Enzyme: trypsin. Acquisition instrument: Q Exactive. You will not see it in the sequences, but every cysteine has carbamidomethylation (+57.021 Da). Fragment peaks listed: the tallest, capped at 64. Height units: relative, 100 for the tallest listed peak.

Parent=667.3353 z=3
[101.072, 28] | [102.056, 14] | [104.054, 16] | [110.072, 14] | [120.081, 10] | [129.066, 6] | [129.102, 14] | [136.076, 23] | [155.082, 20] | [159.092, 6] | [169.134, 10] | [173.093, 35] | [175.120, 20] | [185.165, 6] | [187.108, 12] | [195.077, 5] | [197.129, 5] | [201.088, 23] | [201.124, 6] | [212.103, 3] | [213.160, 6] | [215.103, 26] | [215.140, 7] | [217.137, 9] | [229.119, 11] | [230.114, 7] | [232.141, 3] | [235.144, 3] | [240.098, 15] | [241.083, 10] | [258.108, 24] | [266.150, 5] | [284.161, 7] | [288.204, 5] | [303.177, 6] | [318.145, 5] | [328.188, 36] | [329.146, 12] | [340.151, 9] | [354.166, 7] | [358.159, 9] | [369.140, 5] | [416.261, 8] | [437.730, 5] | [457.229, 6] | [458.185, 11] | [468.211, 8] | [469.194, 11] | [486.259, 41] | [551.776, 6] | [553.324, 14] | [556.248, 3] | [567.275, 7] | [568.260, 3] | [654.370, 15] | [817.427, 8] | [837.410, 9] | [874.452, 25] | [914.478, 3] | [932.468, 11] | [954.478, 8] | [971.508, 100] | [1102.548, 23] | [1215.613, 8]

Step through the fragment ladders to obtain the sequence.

The neutral mass calculated from the precursor m/z 667.3353 and charge 3+ is 1998.984 Da.

y ions: C-terminus first, starting mass water plus a proton (19.018):
y1 175.120: +156.102 = R
y2 303.177: +128.057 = Q
y3 416.261: +113.084 = L/I
y4 553.324: +137.063 = H
y5 654.370: +101.046 = T
y6 817.427: +163.057 = Y
y7 874.452: +57.025 = G
y8 971.508: +97.056 = P
y9 1102.548: +131.040 = M
y10 1215.613: +113.065 = L/I
From the end of the y ladder to the whole peptide (MH+): 784.38 = a gap, not read here

Series: b; read from: N-terminus; start: a proton (1.007):
b2 201.088: +200.081 = a gap (could be A + E, in either order)
b3 329.146: +128.058 = Q
b4 458.185: +129.039 = E

Joining the ladders at b 458.185 and y 1215.613: 327.20 = a gap, not read here

So far the sequence reads <200.081>QE<327.20>LMPGYTHLQR, with masses in place of the unread parts. Any L could be I.

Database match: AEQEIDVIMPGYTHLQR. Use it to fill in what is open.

200.081 Da is AE, whose residues add up to 200.080.
327.20 Da is IDV, whose residues add up to 327.179.
Whole peptide: calculated 1998.983 Da, measured 1998.984.

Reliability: high
Fragment ions: 175.12 [y1] | 303.18 [y2] | 416.26 [y3] | 553.32 [y4] | 654.37 [y5] | 817.43 [y6] | 874.45 [y7] | 437.73 [y7^2] | 971.51 [y8] | 486.26 [y8^2] | 1102.55 [y9] | 551.78 [y9^2] | 1215.61 [y10] | 201.09 [b2] | 329.15 [b3] | 458.19 [b4] | 954.48 [y8-NH3] | 173.09 [a2] | 155.08 [int(PG)] | 185.17 [int(VI-CO)] | 187.11 [int(DV-CO)] | 201.12 [int(ID-CO)] | 213.16 [int(VI)] | 215.10 [int(DV)] | 229.12 [int(ID)] | 230.11 [int(EQ-CO)] | 240.10 [int(EQ-H2O)] | 258.11 [int(EQ)] | 318.15 [int(PGY)] | 328.19 [int(IDV)] | 340.15 [int(EID-H2O)] | 358.16 [int(EID)] | 457.23 [int(EIDV)] | 556.25 [int(PGYTH)] | 101.07 [immonium Q] | 102.06 [immonium E] | 104.05 [immonium M] | 110.07 [immonium H] | 136.08 [immonium Y]